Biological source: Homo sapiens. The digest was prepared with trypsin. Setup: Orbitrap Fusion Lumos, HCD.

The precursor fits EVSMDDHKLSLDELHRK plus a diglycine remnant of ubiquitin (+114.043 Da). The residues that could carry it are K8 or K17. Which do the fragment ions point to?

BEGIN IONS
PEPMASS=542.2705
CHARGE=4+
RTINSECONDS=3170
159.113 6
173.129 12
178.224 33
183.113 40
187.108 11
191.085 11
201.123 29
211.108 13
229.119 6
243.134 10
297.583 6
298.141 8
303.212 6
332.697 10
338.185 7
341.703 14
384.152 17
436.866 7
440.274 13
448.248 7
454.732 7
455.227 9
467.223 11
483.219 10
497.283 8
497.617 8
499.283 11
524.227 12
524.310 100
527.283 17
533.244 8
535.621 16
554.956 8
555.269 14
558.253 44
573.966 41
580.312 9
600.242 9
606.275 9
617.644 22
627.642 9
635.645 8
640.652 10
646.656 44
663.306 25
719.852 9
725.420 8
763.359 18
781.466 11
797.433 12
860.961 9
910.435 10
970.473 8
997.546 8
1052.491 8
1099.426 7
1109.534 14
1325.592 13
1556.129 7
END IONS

The site turns out to be K8: EVSMDDHK[+114.0429]LSLDELHRK. Placement on K8 fits y5++ at 341.703, y3 at 440.274 and y6 at 797.433; placement on K17 does not.

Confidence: high
Fragment annotation: 201.12 [a2], 211.11 [b2-H2O], 229.12 [b2], 298.14 [b3-H2O], 303.21 [y2], 332.70 [y5-H2O++], 341.70 [y5++], 440.27 [y3], 497.28 [y11+++], 497.62 [y11+++ 13C], 499.28 [y8++], 535.62 [y12+++], 573.97 [y13+++], 617.64 [y14+++], 646.66 [y15+++], 797.43 [y6], 997.55 [y8]